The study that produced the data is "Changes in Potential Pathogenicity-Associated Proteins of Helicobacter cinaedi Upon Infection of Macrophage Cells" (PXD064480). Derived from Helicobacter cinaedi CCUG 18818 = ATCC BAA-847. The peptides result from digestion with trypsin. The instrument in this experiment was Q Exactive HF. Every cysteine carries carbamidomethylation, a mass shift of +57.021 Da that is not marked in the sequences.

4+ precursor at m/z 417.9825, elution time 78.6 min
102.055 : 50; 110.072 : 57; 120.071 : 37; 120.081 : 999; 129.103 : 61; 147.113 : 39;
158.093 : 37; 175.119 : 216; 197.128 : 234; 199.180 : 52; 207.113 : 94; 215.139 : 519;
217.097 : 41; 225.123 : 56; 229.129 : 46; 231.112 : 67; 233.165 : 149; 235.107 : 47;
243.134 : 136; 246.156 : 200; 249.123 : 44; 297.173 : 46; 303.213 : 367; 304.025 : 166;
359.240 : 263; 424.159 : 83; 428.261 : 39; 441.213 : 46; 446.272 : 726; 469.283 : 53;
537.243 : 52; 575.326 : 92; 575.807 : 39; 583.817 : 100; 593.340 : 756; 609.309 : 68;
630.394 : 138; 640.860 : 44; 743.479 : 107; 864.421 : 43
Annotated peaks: 102.055: imm(E) | 110.072: imm(H) | 120.081: imm(F) | 158.093: y1-NH3 | 175.119: y1 | 215.139: a2 | 225.123: b2-H2O | 243.134: b2 | 303.213: y2 | 424.159: int. NDGH | 469.283: y8++ | 583.817: y10++ | 630.394: y5 | 743.479: y6
Peptide candidates:
1. LEFINDGHIVLDKR, probability 0.99
Elemental formula: C75H121N21O22
Calculated mass: 1667.8995 Da
Matched intensity: 46%
Cleavages seen: 7 of 13
Species: Helicobacter cinaedi
Observed mass: 1667.901 Da